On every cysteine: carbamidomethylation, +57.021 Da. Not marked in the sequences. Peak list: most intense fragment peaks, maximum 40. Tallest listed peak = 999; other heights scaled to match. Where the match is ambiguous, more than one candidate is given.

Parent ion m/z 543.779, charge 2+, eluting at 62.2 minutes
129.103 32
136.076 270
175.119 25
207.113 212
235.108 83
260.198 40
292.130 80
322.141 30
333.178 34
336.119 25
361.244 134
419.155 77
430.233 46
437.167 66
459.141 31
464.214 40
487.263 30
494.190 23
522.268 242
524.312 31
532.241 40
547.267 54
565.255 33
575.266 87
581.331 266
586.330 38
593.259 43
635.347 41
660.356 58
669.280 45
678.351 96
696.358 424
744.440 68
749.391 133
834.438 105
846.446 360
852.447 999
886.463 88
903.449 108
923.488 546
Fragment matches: 260.20 y2; 361.24 y3; 524.31 y4; 581.33 y5; 696.36 y6; 852.45 y8; 923.49 y9; 235.11 b2; 292.13 b3; 129.10 y1-H2O; 678.35 y6-H2O; 834.44 y8-H2O; 207.11 a2; 322.14 int GYT; 336.12 int DGY; 437.17 int DGYT; 136.08 imm. Y
Possible identities: {"YAGVDGYTIK": 0.99}
PTMs: none | Elemental formula: C50H75N11O16 | Calculated mass: 1085.5393 Da | Bond coverage: 8 of 9 | Source protein: Enoyl-acyl carrier reductase (BN1205_000410, A0A0F7VDP1) | Residues: 201-210 | Precursor neutral mass: 1085.543 Da | Residues the ladder does not order: I9-K10

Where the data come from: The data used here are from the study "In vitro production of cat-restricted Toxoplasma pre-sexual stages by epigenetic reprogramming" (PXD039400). Species in the dataset: Homo sapiens and Toxoplasma gondii RH. Sample details: strain: RH AP2XII-1 mAID / AP2XI-2 mAID; material: infected human foreskin fibroblast cells; genotype: AP2XII-1 and AP2XI-2 conditional double knockdown (auxin-inducible degron); treatment: indole-3-acetic acid (AP2 depletion); time: 48 h; medium: DMEM with 10% fetal bovine serum. Protease: trypsin. Analysis was carried out on Q Exactive HF.